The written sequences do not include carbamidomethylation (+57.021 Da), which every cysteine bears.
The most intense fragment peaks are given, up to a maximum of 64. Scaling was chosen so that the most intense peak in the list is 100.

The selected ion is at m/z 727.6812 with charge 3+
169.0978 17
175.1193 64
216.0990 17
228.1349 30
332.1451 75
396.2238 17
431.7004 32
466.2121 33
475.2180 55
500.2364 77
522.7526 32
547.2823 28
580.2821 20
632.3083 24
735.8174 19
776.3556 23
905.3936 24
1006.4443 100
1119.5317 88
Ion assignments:
175.12 y1 +R
547.28 y5
776.36 y7 +ND
905.39 y8 +E
1006.44 y9 +T
1119.53 y10 +L
632.31 b6
431.70 b8^2 +TE
475.22 b9^2 +S
466.21 b9-18^2
522.75 b10-18^2
Possible identities:
1) RHGSGHTESILTENDATAER	0.90
Share of listed intensity explained: 65%
Cleavages seen: 9 of 19
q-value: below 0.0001
Source protein: Gamma-glutamyl phosphate reductase (proA, A1BAM3)
Taxon: Paracoccus denitrificans
Precursor neutral mass: 2180.022 Da
Stretches of unproven order: R1-H6, T7-E8, N14-D15, A16-E19

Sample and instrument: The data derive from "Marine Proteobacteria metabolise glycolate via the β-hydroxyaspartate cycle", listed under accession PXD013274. Sample origin: Paracoccus denitrificans PD1222. Sample conditions: strain: PD1222; material: cells; time: mid-exponential phase; extract: SDS lysate, tryptic peptides (SP3). Digestion enzyme: trypsin. Instrument for these spectra: Q Exactive.